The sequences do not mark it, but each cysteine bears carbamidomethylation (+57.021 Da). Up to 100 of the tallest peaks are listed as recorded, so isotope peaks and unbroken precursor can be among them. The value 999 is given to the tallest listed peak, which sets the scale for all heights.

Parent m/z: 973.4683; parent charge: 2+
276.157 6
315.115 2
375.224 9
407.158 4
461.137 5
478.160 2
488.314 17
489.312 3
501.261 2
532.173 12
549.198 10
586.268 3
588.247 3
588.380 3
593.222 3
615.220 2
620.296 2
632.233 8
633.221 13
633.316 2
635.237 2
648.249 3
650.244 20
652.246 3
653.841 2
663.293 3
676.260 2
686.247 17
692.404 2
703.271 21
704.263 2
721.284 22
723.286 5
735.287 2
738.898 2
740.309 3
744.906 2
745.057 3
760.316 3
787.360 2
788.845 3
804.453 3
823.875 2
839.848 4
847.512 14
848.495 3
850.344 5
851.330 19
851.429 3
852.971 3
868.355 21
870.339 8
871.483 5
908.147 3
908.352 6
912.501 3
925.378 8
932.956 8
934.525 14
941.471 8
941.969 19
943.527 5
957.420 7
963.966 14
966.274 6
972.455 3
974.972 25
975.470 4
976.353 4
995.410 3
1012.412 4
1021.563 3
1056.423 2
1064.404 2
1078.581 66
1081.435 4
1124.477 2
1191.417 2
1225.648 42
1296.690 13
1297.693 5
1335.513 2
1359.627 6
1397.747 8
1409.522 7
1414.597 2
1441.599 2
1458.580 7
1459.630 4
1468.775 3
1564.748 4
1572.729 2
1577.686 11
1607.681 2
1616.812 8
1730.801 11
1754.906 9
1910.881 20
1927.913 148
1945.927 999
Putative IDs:
  QSDM[Oxidation]ATAFGSSPYVIVEK (confidence 0.90)
Modifications: oxidation on M4
Calculated monoisotopic mass: 1944.9139 Da
Precursor mass error: +4.2 ppm
Bond coverage: 10 of 17
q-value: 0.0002
Specificity: one end was not made by the enzyme
What each peak is: 276.157 y2, 375.224 y3, 461.137 b4-NH3, 478.160 b4, 488.314 y4, 532.173 b5-NH3, 549.198 b5, 632.233 b6-H2O, 633.221 b6-NH3, 650.244 b6, 703.271 b7-H2O, 704.263 b7-NH3, 721.284 b7, 850.344 b8-H2O, 851.330 b8-NH3, 868.355 b8, 908.352 b9-NH3, 925.378 b9, 934.525 y8, 941.471 p-CH4SO^2, 1012.412 b10, 1021.563 y9, 1078.581 y10, 1081.435 b11-H2O, 1225.648 y11, 1296.690 y12, 1297.693 y12 13C, 1397.747 y13, 1441.599 b14-NH3, 1468.775 y14, 1945.927 p

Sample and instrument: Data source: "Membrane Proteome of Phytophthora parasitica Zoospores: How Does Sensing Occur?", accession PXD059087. Biological source: Phytophthora nicotianae. Recorded for this sample: material: zoospore cell body membrane fraction; time: zoospore stage; medium: V8 liquid medium, then 2% water agar for 7 days, zoospores released in water; extract: membrane-enriched (Mem-PER), SDS-PAGE gel band in-gel tryptic digest. The proteins were cleaved with trypsin. What were the spectra measured on? timsTOF Pro.